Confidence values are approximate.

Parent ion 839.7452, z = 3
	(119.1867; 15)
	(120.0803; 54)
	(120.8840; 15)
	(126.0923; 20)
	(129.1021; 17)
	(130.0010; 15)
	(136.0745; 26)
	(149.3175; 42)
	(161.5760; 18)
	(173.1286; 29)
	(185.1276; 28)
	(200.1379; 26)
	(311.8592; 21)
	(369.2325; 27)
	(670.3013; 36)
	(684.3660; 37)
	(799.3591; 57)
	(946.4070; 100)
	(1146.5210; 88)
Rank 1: MTELNNIINSLQSLFESESGYK (0.60) / something else (0.40)
Measured neutral mass: 2516.214 Da
Peak annotations: 946.4070 = y8 | 1146.5210 = y10 | 799.3591 = y7 | 120.0803 = imm. F | 670.3013 = y6 | 136.0745 = imm. Y | 129.1021 = y1-H2O

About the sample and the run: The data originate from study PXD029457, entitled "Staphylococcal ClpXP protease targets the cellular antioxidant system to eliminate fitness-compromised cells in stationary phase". This one is from Staphylococcus aureus. 100 µg protein reduced (DTT), alkylated (iodoacetamide), trypsin digested, C18 cleaned; 500 ng on 50 cm PepMap C18 nanoLC, 155 min gradient; Orbitrap Fusion Lumos DDA, HCD, MS1 120k, MS2 30k. Proteins were proteolysed with trypsin. These spectra were measured on Orbitrap Fusion Lumos.